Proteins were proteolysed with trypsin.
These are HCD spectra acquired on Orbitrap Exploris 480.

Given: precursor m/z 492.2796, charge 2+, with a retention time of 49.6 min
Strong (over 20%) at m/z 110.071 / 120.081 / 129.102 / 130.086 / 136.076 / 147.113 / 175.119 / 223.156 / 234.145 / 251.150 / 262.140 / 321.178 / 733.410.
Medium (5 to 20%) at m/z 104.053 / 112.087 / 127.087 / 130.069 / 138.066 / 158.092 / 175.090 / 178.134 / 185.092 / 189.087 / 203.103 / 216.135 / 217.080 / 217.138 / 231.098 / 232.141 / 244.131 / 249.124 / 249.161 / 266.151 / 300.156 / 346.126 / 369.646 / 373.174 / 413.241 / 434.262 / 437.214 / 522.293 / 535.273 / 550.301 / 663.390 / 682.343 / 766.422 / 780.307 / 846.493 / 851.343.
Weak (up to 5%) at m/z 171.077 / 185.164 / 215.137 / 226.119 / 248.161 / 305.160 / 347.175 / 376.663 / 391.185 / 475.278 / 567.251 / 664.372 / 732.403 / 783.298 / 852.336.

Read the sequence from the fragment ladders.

Precursor m/z 492.2796 at 2+ works out to 982.545 Da neutral mass.

y ladder as read from the C-terminus, with water plus a proton (19.018) as the base:
y1 147.113: +128.095 = K
y2 234.145: +87.032 = S
y3 321.178: +87.033 = S
y4 434.262: +113.084 = L/I
y 733.410: +299.148 = a mass that would fit L/I + W
y 846.493: +113.083 = L/I
From the final y ion to the whole peptide (MH+): 137.06 = H

b series, N-terminal end first, starting from the mass of a proton (1.007):
b2 251.150: +250.143 = a mass that would fit H + L/I
b 437.214: +186.064 = a mass that would fit W, or A + D, or E + G
b 550.301: +113.087 = L/I
b 663.390: +113.089 = L/I
Last b ion to MH+ minus water: 302.15 = an unassigned stretch

These steps get as far as HL{186.064}LLSSK, leaving the gaps open. Leu and Ile weigh the same, so both are written L.

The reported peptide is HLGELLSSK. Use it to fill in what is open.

The gap of 186.064 is GE, calculated 186.064.
Whole peptide: calculated 982.545 Da, measured 982.545.

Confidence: 0.99
Annotation: imm. H = 110.071 | y1-18 = 129.102 | y1 = 147.113 | a2 = 223.156 | b2 = 251.150 | y7 = 733.410 | y1-17 = 130.086 | y2 = 234.145 | y3 = 321.178 | y8 = 846.493 | b5 = 550.301 | LGE internal = 300.156 | b4 = 437.214 | y2-18 = 216.135 | y4 = 434.262 | LGEL internal = 413.241 | b6 = 663.390 | b7-18 = 732.403